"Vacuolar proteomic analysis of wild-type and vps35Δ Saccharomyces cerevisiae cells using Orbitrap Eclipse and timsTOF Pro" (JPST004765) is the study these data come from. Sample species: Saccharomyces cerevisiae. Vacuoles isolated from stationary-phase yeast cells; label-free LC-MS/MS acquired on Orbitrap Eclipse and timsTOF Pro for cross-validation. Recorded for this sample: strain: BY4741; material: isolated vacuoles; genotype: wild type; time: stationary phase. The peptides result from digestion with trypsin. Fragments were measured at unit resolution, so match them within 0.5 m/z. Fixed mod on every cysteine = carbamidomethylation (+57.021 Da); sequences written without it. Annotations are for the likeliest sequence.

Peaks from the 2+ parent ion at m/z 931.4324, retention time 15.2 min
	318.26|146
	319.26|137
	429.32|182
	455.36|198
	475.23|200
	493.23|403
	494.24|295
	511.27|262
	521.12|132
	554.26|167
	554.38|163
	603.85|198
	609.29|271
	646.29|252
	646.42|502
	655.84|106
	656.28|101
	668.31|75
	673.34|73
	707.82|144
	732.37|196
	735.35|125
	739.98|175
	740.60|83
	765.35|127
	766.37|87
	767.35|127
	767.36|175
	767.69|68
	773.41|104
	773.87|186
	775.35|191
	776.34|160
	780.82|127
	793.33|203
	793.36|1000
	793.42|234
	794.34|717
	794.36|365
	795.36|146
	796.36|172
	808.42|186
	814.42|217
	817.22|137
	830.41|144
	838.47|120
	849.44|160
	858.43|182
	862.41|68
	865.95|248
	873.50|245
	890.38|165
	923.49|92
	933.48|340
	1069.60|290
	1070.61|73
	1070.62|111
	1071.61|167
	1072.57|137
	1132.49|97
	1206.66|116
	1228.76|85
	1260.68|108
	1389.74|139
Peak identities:
* 646.42 = y6
* 1069.60 = y10
* 1206.66 = y11
* 603.85 = y11 2+
* 814.42 = y14 2+
* 493.23 = b4
* 656.28 = b5
* 793.36 = b6
* 890.38 = b7
* 673.34 = b11 2+
* 475.23 = b4-H2O
* 775.35 = b6-H2O
* 765.35 = a6
* 862.41 = a7
* 858.43 = y8-NH3 or b15 2+
* 1070.61 = y10 iso1
Call: SFEEYHPPNDESLLGK
Posterior probability: 0.99
PTMs: none | Elemental formula: C83H120N20O29 | Error: -1.5 ppm | Matched intensity: 32% | Bonds covered: 7 of 15 | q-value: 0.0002 | Protein match: Dolichyl-diphosphooligosaccharide--protein glycosyltransferase subunit 1 (OST1, P41543) | Protein positions: 182-197 | Species: Saccharomyces cerevisiae | Residues whose order the peaks leave open: S1-F2, P8-D10, S12-K16